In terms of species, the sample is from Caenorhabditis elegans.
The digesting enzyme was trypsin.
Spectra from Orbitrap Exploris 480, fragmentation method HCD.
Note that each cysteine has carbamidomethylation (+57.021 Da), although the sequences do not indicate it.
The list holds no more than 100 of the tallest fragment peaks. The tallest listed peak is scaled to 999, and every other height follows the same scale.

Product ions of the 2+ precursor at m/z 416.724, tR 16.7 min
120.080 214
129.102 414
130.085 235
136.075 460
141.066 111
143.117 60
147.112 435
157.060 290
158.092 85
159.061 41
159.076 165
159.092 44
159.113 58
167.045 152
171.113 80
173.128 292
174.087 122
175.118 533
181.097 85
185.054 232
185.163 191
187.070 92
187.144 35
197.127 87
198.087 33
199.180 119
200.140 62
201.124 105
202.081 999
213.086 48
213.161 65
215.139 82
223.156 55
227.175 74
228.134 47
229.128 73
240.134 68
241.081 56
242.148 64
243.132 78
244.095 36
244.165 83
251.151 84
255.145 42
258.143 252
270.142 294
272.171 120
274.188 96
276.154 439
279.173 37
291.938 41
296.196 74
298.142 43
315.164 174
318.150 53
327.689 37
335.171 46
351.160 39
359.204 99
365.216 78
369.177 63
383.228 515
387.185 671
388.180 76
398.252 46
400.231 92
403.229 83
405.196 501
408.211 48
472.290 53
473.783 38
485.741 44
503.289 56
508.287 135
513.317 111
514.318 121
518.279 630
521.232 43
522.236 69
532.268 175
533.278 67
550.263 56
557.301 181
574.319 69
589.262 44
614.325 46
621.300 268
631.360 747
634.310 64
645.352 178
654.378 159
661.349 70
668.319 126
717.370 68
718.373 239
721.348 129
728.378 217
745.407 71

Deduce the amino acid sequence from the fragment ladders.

A neutral mass of 831.433 Da follows from the precursor at m/z 416.724 with charge 2+.

y series, reading in from the C-terminus, initial value water plus a proton (19.018):
y1 147.112: +128.094 = K
y2 276.154: +129.042 = E
y3 405.196: +129.042 = E
y4 518.279: +113.083 = L/I
y5 631.360: +113.081 = L/I
y6 745.407: +114.047 = N
The whole peptide (MH+) lies 87.03 above the last y ion, matching S

b ions read from the N-terminal end; the starting point is a proton (1.007):
b2 202.081: +201.074 = a gap that could be N + S
b3 315.164: +113.083 = L/I

Result: SNLIEEK, 831.434 Da (calculated). The ladders do not distinguish L from I.

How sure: 0.98
Assigned peaks: y1 147.112 | y2 276.154 | y3 405.196 | y4 518.279 | y5 631.360 | y6 745.407 | b2 202.081 | b3 315.164 | y1-H2O 129.102 | y1-NH3 130.085 | y2-H2O 258.143 | y3-H2O 387.185 | y6-NH3 728.378 | b2-NH3 185.054 | b3-NH3 298.142 | b6-H2O 668.319 | a2 174.087 | p-NH3++ 408.211 | int(LI-CO) 199.180 | int(NL-CO) 200.140 | int(IE-CO) 215.139 | int(LI) 227.175 | int(NL) 228.134 | int(IE) 243.132